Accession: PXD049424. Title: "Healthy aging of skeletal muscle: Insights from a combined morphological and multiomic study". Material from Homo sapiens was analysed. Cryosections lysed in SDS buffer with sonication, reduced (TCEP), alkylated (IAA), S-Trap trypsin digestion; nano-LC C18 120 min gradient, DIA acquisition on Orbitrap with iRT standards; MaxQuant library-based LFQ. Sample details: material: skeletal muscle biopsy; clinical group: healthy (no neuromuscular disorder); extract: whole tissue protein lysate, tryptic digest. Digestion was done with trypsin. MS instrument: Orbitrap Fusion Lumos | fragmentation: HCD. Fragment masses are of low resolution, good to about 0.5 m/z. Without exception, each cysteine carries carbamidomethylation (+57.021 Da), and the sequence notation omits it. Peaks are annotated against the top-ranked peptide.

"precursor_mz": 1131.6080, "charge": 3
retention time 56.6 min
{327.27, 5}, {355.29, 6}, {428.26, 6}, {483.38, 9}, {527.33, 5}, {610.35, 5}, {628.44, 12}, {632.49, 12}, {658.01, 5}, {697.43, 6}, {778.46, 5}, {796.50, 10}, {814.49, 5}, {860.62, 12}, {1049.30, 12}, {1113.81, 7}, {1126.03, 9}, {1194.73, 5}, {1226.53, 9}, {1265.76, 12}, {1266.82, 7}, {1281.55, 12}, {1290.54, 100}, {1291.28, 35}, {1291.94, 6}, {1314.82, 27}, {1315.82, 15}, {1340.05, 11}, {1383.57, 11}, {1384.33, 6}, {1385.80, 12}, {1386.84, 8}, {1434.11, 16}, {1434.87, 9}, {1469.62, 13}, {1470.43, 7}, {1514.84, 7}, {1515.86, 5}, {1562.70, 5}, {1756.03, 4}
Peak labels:
327.27 b4
428.26 a5
610.35 b7-H2O
628.44 b7
632.49 y5
658.01 y11²⁺
796.50 b9-H2O
814.49 b9
860.62 y7
1049.30 y18²⁺
1126.03 precursor-H2O³⁺
1281.55 y23-H2O²⁺
1290.54 y23²⁺
1314.82 y11
1315.82 y11 isotope
1340.05 y24²⁺
1383.57 y25²⁺
1385.80 y12
1386.84 y12 isotope
1434.11 y26²⁺
1469.62 y27²⁺
1514.84 y13
1515.86 y13 isotope
1562.70 y29²⁺
1756.03 y15
Proposed peptides:
1. VGLGEATSVPGTVKPEDKLEAPELDLDSELRK (fairly confident)
Elemental formula: C147H246N38O53
Calculated monoisotopic mass: 3391.7722 Da
Mass error: +8.8 ppm
Intensity explained: 72%
Bonds covered: 14 of 31
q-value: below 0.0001
Source protein: Titin (TTN, Q8WZ42)
Position in protein: 24928-24959
Precursor neutral mass: 3391.802 Da
Order taken from the database: V1-L3, P10-K14, P15-D17, K18-L19, P22-D25, L26-D27, S28-K32